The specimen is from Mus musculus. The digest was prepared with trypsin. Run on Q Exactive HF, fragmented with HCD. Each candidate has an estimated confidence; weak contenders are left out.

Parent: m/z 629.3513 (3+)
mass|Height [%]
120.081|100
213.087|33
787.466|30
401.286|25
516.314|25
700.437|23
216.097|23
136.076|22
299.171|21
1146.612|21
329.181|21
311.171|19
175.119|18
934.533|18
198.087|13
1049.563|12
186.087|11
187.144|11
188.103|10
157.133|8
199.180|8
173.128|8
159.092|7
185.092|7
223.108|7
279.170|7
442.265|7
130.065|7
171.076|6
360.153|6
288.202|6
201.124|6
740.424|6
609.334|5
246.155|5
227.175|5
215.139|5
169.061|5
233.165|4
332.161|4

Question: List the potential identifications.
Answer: NTIIGQLPDFSAIDLIR (confidence 99%)

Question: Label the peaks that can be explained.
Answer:
imm F 120.081
y1 175.119
internal-PD-CO 185.092
internal-GQ 186.087
internal-TI-CO 187.144
a2 188.103
b2-H2O 198.087
internal-II-CO 199.180
internal-PD 213.087
internal-TI 215.139
b2 216.097
internal-II 227.175
y2 288.202
internal-IGQ 299.171
b3-H2O 311.171
b3 329.181
internal-PDF 360.153
y3 401.286
b4 442.265
y4 516.314
b6-H2O 609.334
y6 700.437
b7 740.424
y7 787.466
y8 934.533
y9 1049.563
y10 1146.612

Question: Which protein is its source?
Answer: Meprin A subunit alpha (Mep1a, P28825), residues 235 to 251.

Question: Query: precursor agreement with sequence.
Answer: Error in ppm: +0.6 (calculated m/z 629.3509).

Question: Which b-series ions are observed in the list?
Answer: b2, b3, b4 and b7.